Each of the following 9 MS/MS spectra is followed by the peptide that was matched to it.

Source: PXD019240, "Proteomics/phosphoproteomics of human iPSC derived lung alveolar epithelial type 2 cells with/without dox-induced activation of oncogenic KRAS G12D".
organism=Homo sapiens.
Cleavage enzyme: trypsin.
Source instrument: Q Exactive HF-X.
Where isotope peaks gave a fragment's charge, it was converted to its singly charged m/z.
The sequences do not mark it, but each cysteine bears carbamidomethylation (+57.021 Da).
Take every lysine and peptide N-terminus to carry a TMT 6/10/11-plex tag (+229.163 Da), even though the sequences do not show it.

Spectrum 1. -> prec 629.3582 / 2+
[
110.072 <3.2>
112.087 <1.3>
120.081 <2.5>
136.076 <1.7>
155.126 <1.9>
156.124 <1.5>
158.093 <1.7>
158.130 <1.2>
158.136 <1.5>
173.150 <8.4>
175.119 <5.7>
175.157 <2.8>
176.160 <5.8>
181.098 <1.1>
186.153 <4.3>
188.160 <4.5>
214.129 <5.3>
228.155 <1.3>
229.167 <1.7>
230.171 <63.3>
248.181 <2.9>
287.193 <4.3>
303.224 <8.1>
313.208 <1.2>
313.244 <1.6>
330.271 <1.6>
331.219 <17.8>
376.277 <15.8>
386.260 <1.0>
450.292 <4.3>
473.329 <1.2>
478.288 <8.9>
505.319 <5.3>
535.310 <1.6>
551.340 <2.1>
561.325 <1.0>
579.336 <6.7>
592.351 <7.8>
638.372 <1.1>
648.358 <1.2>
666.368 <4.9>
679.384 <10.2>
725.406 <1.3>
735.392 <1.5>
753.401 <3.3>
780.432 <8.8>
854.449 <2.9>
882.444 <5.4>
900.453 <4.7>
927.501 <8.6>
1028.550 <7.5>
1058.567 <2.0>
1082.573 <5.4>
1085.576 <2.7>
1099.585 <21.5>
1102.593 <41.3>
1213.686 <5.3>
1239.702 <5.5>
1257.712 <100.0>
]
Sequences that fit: {"TFTSSEK": "99%"}
PTMs: only the fixed ones; Protein: SLAIN motif-containing protein 1 (SLAIN1, Q8ND83)
Peak identities: parent 1257.71; intact tag 230.17; b1 331.22; y1 376.28; y4 679.38; b2 478.29; y5 780.43; y6 927.50; a1 303.22; y3 592.35; b3 579.34; b6 882.44; y2 505.32; b4 666.37; a2 450.29; b5 753.40; a6 854.45; imm F 120.08; a3 551.34; b5-H2O 735.39; a5 725.41; b4-H2O 648.36; a4 638.37; b3-H2O 561.33

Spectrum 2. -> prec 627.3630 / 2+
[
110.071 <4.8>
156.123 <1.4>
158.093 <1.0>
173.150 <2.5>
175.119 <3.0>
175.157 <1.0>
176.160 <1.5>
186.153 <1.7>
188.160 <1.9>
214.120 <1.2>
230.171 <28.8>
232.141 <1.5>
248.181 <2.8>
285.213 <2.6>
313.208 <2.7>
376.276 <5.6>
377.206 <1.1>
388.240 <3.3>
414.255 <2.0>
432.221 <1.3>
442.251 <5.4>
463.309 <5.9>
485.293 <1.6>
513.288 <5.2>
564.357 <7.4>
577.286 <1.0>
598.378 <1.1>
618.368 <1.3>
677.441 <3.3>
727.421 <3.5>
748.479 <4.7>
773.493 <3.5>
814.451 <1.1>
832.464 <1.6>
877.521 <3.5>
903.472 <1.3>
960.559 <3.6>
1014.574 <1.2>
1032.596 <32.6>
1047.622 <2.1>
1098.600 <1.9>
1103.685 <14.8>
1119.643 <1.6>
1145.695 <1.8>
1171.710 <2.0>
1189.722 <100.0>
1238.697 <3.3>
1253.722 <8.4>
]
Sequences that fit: {"M(+15.99)EALTSK": "90%"}
PTMs: oxidation on M1; Protein: Prolyl 4-hydroxylase subunit alpha-2 (P4HA2, O15460)
Peak identities: intact tag 230.17; parent 1253.72; y3 564.36; y2 463.31; y1 376.28; b2-CH4SO 442.25; b3-CH4SO 513.29; y5 748.48; b5-CH4SO 727.42; y6 877.52; y4 677.44; b1 377.21; b6-CH4SO 814.45; b3 577.29

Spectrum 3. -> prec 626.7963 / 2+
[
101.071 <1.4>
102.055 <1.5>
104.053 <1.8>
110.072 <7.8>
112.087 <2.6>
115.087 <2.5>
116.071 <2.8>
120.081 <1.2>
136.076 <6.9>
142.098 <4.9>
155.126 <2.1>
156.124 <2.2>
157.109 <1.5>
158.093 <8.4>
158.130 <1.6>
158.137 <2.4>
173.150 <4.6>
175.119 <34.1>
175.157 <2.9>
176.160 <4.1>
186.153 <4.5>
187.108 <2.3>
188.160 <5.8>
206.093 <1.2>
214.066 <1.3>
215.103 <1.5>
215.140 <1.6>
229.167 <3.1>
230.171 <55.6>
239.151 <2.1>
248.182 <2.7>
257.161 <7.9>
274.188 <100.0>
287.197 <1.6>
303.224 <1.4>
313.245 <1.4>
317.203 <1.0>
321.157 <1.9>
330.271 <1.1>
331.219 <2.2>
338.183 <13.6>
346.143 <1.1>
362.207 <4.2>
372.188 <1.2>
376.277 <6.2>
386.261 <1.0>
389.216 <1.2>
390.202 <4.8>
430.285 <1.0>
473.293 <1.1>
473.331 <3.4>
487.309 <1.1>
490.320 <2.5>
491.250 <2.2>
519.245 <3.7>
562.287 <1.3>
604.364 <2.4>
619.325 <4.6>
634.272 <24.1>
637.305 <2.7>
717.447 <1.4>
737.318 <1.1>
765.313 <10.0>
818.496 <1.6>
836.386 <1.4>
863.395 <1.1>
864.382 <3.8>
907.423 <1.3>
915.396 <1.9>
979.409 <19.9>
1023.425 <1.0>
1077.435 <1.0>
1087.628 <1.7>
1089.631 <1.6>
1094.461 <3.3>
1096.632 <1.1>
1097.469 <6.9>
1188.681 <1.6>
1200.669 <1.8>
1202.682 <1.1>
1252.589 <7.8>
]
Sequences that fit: {"CEDMVDVR": "99%"}
PTMs: only the fixed ones; Protein: SEC14 domain and spectrin repeat-containing protein 1 (SESTD1, Q86VW0)
Peak identities: y2 274.19; intact tag 230.17; y1 175.12; b3 634.27; b6 979.41; b4 765.31; y1-NH3 158.09; y2-NH3 257.16; parent 1252.59; b1 390.20; y5 619.33; a1 362.21; b5 864.38; b2 519.25; imm R-NH3 112.09; internal VD-CO 187.11; a2 491.25; imm M 104.05; internal VD 215.10; imm E 102.06; y1-H2O 157.11; a5 836.39; y3-NH3 372.19; y3 389.22; a4 737.32; internal DMV 346.14; y7 863.40

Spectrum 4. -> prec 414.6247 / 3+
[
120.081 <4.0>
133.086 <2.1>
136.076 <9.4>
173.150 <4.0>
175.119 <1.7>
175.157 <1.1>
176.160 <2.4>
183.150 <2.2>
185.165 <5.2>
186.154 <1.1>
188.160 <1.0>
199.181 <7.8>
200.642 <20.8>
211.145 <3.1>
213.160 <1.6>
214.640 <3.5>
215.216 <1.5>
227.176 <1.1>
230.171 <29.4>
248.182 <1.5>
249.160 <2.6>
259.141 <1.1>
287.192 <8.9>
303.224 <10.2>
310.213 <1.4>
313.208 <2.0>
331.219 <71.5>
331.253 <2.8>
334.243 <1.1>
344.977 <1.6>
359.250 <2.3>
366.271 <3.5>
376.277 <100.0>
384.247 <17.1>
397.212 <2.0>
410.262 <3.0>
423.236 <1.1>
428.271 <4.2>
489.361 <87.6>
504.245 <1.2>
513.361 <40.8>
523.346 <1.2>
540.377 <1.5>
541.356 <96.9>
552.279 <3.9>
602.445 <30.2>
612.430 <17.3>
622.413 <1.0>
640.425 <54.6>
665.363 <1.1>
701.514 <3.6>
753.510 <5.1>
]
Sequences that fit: {"TPIVIIK": "99%"}
PTMs: only the fixed ones; Protein: Scinderin (SCIN, Q9Y6U3)
Peak identities: y1 376.28; b3 541.36; y2 489.36; b1 331.22; b4 640.43; a3 513.36; y3 602.45; intact tag 230.17; a4 612.43; a1 303.22; internal II-CO 199.18; internal IV-CO 185.17; b5 753.51; b2 428.27; y4 701.51; internal PI 211.15; b2-H2O 410.26; y1-NH3 359.25; internal PI-CO 183.15; internal IV 213.16; internal PIV 310.21; b3-H2O 523.35; internal II 227.18; b4-H2O 622.41

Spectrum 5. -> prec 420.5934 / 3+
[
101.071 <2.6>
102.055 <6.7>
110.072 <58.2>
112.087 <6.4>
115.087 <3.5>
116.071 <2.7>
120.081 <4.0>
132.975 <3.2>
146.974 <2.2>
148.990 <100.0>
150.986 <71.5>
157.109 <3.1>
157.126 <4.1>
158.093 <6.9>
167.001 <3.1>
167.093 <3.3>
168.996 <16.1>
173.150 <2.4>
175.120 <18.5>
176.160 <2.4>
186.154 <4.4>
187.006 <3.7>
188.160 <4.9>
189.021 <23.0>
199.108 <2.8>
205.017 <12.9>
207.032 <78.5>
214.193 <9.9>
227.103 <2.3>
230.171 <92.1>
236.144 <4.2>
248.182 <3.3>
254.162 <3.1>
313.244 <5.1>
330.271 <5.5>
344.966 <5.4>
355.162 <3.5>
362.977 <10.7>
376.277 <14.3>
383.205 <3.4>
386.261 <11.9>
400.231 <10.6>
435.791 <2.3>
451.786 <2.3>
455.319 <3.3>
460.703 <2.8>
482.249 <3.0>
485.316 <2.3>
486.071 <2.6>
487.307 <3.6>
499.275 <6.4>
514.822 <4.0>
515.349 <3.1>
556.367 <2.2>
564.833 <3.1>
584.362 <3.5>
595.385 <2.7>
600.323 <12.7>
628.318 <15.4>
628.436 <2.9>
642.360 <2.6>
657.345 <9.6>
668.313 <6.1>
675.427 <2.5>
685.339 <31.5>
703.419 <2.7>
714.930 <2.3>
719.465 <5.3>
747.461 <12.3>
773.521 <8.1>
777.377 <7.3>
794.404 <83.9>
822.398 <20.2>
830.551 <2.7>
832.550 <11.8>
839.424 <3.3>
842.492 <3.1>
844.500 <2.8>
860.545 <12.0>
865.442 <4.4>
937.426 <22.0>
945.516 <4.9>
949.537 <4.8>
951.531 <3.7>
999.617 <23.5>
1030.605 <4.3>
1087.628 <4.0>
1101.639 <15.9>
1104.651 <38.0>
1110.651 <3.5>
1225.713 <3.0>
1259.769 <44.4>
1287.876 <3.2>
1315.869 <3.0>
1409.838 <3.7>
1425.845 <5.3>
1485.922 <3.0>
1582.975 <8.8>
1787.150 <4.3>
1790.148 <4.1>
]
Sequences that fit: {"CKIPAGR": "90%"}
PTMs: only the fixed ones; Protein: Ankyrin repeat domain-containing protein 54 (ANKRD54, Q6NXT1)
Peak identities: intact tag 230.17; parent 1259.77; y1 175.12; b2 747.46; b3 860.55; a3 832.55; y4 400.23; y1-NH3 158.09; imm R-NH3 112.09; a2 719.47; b5^2 514.82; y4-NH3 383.21; y1-H2O 157.11; y6^2 435.79

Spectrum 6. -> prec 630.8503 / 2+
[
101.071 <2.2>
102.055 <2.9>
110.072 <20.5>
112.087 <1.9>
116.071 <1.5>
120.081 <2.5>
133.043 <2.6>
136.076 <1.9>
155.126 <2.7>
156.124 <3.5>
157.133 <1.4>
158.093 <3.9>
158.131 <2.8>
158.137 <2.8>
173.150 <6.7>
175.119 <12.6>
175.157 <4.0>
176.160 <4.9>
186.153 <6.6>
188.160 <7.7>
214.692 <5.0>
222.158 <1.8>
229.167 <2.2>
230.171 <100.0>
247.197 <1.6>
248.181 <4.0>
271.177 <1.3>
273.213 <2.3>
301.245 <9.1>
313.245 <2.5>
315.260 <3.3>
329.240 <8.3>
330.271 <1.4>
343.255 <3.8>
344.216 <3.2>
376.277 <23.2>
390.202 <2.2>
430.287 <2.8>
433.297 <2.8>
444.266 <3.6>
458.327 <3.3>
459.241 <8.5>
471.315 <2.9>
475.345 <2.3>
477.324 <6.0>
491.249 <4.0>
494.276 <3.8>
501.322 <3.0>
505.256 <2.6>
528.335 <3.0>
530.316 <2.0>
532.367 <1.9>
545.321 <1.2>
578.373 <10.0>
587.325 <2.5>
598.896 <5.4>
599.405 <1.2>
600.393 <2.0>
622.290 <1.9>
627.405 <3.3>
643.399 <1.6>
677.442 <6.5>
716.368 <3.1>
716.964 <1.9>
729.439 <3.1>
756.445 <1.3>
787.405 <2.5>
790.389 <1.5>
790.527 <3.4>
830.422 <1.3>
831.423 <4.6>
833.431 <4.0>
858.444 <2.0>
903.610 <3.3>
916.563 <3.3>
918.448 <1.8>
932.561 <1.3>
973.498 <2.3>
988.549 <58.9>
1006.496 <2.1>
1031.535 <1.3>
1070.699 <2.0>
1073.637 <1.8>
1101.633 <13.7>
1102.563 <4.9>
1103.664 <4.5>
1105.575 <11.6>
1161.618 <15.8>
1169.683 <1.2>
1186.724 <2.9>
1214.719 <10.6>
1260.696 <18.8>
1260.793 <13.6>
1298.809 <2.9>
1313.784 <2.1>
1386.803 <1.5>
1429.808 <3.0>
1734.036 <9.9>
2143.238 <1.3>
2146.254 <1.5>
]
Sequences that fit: {"LQGVECGLR": "90%"}
PTMs: only the fixed ones; Protein: Death-associated protein kinase 3 (DAPK3, O43293)
Peak identities: intact tag 230.17; parent 1260.70; y1 175.12; y1-NH3 158.09; b1 343.26; a1 315.26; b4 627.41; b3 528.34; imm E 102.06; b2 471.32; imm C(cam) 133.04; y4 505.26; b7 973.50; imm Q 101.07; imm R-NH3 112.09; y8 918.45; y7 790.39; y2-NH3 271.18; b5 756.45; a4 599.41

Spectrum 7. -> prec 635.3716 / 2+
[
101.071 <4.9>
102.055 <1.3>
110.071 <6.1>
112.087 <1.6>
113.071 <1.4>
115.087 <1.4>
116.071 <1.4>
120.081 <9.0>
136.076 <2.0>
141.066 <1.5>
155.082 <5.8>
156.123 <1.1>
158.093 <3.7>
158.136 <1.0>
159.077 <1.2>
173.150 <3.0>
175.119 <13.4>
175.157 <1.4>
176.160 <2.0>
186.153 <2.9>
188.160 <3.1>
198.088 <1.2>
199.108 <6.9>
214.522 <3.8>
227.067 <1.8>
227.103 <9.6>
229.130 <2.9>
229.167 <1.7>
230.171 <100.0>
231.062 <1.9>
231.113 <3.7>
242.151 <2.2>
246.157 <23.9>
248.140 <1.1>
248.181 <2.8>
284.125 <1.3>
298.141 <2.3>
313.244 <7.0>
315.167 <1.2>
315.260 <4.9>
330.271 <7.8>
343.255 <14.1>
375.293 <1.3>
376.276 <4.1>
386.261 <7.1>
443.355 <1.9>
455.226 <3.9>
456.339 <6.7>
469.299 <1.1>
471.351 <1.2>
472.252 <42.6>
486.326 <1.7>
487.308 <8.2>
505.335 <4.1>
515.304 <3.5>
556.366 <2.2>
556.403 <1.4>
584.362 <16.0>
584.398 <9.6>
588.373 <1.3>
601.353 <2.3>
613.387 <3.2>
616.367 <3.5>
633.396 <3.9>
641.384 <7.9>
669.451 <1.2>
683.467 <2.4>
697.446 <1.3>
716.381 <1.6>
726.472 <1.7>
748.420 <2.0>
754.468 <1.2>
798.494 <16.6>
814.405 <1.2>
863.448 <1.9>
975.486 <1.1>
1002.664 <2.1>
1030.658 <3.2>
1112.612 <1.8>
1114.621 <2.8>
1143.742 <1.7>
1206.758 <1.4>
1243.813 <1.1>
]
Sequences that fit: {"LLQVDPEAR": "99%"}
PTMs: only the fixed ones; Protein: Phosphorylase b kinase gamma catalytic chain, liver/testis isoform (PHKG2, P15735)
Peak identities: intact tag 230.17; y4 472.25; y2 246.16; b5 798.49; b1 343.26; y1 175.12; b3 584.40; b2 456.34; a1 315.26; imm Q 101.07; y4-NH3 455.23; y1-NH3 158.09; y2-NH3 229.13; b4 683.47; internal PEA 298.14; imm R-NH3 112.09; a3 556.40; imm E 102.06; y7 814.41

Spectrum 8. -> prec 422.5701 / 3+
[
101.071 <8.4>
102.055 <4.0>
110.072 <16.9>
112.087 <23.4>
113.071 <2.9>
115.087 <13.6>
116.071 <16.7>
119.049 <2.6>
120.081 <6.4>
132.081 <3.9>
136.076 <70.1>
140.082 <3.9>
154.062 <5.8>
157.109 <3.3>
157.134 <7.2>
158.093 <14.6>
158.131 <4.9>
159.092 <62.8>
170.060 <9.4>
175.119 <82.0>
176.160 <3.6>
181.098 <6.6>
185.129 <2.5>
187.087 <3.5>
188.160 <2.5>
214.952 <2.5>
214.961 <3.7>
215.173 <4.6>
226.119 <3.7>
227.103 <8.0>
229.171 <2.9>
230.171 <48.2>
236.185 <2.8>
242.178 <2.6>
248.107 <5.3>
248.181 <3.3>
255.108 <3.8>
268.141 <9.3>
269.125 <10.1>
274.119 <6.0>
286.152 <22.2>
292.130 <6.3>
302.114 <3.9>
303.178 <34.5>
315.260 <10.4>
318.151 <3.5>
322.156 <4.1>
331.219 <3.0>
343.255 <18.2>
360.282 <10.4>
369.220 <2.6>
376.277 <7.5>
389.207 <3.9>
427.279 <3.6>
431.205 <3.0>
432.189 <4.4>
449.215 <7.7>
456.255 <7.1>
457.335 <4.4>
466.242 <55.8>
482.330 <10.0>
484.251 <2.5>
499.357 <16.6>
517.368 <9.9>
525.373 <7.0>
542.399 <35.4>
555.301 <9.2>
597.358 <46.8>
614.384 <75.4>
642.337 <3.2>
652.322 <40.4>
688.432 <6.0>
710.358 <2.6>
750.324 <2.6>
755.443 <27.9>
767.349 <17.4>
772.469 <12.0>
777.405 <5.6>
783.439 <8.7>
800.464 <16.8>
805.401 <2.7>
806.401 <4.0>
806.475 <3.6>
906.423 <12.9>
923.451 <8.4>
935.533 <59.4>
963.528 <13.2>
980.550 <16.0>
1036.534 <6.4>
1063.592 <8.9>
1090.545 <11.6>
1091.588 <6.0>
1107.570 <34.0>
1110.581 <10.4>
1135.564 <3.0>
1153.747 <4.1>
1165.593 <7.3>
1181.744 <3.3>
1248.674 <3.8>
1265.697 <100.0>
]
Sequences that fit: {"IRDWYQR": "99%"}
PTMs: only the fixed ones
Peak identities: parent 1265.70; y1 175.12; b3 614.38; imm Y 136.08; imm W 159.09; a5 935.53; y3 466.24; intact tag 230.17; b3-NH3 597.36; y4 652.32; y2 303.18; imm R-NH3 112.09; y2-NH3 286.15; b1 343.26; y5 767.35; b4 800.46; b2 499.36; y1-NH3 158.09; b5 963.53; y6-NH3 906.42; a4 772.47; a1 315.26; b2-NH3 482.33; a6 1063.59; b4-NH3 783.44; imm Q 101.07; y6 923.45; y3-NH3 449.22; internal YQ 292.13; internal DW-CO 274.12; b6 1091.59; internal DW 302.11; y4-NH3^2 318.15; y1-H2O 157.11; y5-NH3 750.32

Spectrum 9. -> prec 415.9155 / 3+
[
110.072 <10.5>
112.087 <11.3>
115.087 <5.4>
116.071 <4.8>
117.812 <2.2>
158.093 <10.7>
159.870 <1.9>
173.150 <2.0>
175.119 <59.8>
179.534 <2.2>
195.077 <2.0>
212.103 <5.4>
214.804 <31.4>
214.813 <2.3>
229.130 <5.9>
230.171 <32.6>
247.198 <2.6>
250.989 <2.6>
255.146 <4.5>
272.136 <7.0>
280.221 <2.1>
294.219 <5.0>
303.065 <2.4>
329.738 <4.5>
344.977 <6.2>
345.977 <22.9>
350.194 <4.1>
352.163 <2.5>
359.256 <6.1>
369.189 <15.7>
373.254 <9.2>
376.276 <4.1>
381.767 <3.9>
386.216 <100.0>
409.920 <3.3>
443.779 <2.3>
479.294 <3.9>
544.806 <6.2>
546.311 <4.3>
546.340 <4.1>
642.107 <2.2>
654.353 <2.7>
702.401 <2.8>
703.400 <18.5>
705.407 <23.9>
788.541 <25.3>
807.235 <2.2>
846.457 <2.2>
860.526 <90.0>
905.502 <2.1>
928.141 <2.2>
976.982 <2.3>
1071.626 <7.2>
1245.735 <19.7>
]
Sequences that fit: {"KASDPNR": "98%"}
PTMs: only the fixed ones; Protein: Protein regulator of cytokinesis 1 (PRC1, O43663)
Peak identities: y3 386.22; b4 860.53; y1 175.12; intact tag 230.17; parent 1245.74; y3-NH3 369.19; imm R-NH3 112.09; y1-NH3 158.09; b3^2 373.25; b6 1071.63; y2-NH3 272.14; internal PN 212.10; b1^2 294.22; b2^2 329.74; b5^2 479.29